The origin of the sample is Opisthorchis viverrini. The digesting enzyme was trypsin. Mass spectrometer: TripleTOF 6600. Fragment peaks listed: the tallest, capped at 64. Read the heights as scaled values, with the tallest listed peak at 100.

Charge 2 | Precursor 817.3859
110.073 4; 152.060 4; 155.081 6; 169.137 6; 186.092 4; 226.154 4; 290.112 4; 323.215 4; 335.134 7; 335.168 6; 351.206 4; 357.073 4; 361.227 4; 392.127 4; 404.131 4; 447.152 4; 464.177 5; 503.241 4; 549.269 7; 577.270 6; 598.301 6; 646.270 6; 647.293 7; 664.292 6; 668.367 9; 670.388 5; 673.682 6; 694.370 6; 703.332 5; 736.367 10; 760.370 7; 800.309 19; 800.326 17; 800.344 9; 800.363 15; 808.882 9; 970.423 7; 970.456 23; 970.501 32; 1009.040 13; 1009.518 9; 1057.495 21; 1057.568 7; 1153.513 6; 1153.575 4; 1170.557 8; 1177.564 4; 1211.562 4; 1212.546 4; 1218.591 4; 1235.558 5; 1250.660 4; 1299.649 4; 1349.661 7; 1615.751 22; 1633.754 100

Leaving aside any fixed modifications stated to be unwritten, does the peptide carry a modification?
Negative.

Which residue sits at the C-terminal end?
Arginine, written R.

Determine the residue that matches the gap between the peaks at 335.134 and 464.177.
Between the peaks lies a gap of 129.043, matching glutamate (E), for which the residue mass is 129.043.

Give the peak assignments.
y7 736.367 | y9 970.501 | y12 1299.649 | y14²⁺ 760.370 | b3 335.134 | b4 464.177 | b5 577.270 | b6 664.292 | b12 1211.562 | y11-NH3 1153.575 | b4-NH3 447.152 | a5 549.269 | precursor-NH3²⁺ 808.882 | imm H 110.073

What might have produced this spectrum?
* NGYELSPHGAANFTR	firm

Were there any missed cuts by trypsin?
It has none.